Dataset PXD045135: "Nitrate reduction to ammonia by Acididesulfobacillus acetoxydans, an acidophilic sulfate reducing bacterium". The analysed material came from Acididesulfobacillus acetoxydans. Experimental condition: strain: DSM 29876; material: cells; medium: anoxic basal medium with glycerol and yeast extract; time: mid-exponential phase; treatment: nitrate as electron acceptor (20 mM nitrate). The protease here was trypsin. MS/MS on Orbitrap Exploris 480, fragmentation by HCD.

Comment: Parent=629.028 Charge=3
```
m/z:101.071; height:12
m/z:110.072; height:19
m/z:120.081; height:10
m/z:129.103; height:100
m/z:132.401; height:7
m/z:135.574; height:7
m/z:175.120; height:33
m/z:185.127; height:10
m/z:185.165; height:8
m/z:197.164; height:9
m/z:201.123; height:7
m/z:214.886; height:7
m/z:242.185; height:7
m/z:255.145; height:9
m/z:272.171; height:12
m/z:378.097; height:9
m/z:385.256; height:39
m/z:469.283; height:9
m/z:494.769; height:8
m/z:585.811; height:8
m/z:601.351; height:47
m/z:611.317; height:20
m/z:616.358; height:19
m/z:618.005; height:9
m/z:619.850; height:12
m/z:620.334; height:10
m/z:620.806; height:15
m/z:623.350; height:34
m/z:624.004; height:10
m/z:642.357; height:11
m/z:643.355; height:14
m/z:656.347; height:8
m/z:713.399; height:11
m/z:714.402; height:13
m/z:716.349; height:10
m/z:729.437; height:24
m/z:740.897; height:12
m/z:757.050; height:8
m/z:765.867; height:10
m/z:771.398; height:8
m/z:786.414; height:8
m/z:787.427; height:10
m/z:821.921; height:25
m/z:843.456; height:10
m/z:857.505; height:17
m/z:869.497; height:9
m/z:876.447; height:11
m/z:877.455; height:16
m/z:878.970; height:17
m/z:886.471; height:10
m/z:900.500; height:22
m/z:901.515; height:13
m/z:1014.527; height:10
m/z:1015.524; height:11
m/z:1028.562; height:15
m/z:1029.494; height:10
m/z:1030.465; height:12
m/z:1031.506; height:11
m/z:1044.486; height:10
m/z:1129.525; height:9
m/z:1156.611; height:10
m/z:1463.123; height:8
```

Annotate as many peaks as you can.
175.120 = y1, 601.351 = y5, 900.500 = y9, 1028.562 = y10, 469.283 = b4, 616.358 = b5, 729.437 = b6, 857.505 = b7, 1156.611 = b11, 623.350 = prec-NH3+++, 101.071 = Q immonium, 120.081 = F immonium

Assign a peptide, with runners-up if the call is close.
RLQAFIQQGGGKPVMVR - confident, 99%

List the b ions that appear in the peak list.
b4, b5, b6, b7 and b11.